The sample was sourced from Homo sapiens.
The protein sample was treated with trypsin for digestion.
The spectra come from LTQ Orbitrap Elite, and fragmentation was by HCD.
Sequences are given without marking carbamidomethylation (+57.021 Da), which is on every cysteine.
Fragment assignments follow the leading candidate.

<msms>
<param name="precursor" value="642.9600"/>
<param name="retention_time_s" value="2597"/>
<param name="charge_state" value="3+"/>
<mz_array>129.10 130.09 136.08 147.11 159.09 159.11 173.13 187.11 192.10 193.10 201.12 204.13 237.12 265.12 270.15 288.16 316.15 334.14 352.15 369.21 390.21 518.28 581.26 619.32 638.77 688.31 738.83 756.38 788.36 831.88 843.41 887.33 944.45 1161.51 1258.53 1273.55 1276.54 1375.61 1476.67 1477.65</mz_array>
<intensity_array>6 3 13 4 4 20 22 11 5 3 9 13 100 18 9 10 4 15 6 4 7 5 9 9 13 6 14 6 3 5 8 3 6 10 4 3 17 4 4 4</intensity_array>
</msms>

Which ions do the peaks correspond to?
y1 147.11
y2 204.13
y3 390.21
y5 518.28
y6 619.32
y7 756.38
y8 843.41
y9 944.45
y11 1161.51
y11++ 581.26
y12 1276.54
y12++ 638.77
y13 1375.61
y13++ 688.31
y14 1476.67
y14++ 738.83
y15++ 788.36
y16++ 831.88
b2 265.12
b3 352.15
y1-H2O 129.10
y1-NH3 130.09
y2-NH3 187.11
y12-H2O 1258.53
b3-H2O 334.14
a2 237.12
int VT-CO 173.13
int VT 201.12
int SVT-H2O 270.15
int SVT 288.16
int TVD 316.15
immonium Y 136.08
immonium W 159.09

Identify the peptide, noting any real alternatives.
{"TYSVTVDGCTSHTGAWGK": "confident"}

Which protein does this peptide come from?
Collagen alpha-1(I) chain (COL1A1, P02452), residues 1407 to 1424.

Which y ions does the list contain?
y1, y2, y3, y5, y6, y7, y8, y9, y11, y12, y13, y14, y15 and y16.

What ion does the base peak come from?
It is a2 at m/z 237.12: the first 2 residues (TY), charge 1+, minus CO.

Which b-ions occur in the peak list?
b2 and b3.